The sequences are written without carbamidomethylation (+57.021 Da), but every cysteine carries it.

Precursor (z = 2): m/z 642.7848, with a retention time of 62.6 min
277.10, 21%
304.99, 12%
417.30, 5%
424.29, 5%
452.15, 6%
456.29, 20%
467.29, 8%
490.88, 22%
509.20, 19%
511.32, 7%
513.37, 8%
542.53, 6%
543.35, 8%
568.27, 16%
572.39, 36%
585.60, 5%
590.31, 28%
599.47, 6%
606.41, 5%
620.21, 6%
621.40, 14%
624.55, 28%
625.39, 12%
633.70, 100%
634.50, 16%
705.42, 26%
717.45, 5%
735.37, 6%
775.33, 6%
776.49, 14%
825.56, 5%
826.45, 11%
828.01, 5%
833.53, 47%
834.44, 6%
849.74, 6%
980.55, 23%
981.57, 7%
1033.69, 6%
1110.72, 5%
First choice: [Delta:H(2)C(2)]-DYFGAHTYER (85%)
Theoretical neutral mass: 1283.5571 Da | Share of listed intensity explained: 63% | Stretches of unproven order: Y8-E9
Peak annotations: 277.10 = a2, 304.99 = b2, 417.30 = y7^2+, 424.29 = a3, 452.15 = b3, 467.29 = y3, 490.88 = y8^2+, 509.20 = b4, 568.27 = y4, 572.39 = y9^2+, 633.70 = parent-18^2+, 705.42 = y5, 717.45 = b6, 776.49 = y6, 833.53 = y7, 834.44 = y7 iso1, 980.55 = y8, 1110.72 = b9

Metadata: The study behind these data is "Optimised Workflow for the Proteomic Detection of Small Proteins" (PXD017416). Origin (species): Bacillus subtilis subsp. subtilis str. 168. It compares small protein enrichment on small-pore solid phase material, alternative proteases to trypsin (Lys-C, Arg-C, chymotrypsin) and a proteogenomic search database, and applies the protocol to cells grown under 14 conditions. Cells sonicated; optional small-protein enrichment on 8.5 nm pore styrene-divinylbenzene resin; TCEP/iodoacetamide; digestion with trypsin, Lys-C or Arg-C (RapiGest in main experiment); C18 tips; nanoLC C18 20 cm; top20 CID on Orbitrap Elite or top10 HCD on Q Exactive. Sample details: strain: 168 trp+; material: cells; extract: trypsin digest; method: LTQ Orbitrap Elite, CID. The sample was digested using trypsin. MS/MS fragmentation: CID. Expect fragment mass errors of up to 0.5 m/z.